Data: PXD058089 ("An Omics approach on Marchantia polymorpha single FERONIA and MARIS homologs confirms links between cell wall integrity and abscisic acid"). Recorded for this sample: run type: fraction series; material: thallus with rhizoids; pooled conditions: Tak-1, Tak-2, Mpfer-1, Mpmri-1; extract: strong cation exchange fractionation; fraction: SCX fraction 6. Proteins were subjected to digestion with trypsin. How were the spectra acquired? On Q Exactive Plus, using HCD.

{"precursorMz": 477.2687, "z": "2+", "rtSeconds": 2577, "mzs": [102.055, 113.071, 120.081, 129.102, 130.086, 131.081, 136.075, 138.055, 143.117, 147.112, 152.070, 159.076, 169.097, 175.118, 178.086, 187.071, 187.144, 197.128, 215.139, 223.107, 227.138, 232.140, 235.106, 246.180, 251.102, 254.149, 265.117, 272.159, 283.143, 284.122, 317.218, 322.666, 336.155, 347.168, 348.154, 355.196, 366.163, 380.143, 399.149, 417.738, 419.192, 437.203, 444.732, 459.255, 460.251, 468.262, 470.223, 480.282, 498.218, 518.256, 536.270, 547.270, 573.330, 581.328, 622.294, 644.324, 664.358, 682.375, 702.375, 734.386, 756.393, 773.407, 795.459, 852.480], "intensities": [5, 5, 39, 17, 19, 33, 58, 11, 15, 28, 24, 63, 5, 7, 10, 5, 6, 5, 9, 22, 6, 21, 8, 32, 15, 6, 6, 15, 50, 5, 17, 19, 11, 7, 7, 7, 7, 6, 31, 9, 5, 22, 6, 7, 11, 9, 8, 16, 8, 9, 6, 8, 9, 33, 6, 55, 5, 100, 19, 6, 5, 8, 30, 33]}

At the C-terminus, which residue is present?
Lysine, i.e. K.

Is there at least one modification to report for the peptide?
Nope.

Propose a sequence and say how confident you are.
1. TGLTTYAVK	near certain

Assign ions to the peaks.
  129.102 y1-H2O
  130.086 y1-NH3
  131.081 a2
  136.075 Y immonium
  147.112 y1
  159.076 b2
  187.144 int LT-CO
  197.128 int LT-H2O
  215.139 int LT
  235.106 int YA
  246.180 y2
  254.149 b3-H2O
  265.117 int TY
  272.159 b3
  317.218 y3
  336.155 int TYA
  348.154 int TTY-H2O
  355.196 b4-H2O
  366.163 int TTY
  417.738 y8-H2O^2
  437.203 int TTYA
  468.262 p-H2O^2
  480.282 y4
  581.328 y5
  664.358 y6-H2O
  682.375 y6
  795.459 y7
  852.480 y8

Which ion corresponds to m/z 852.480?
The annotation at m/z 852.480 is y8, which stands for the last 8 residues (GLTTYAVK), charge 1+.

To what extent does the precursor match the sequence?
theoretical_mz=477.2687; error=-0.1 ppm.

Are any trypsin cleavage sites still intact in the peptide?
The peptide contains none.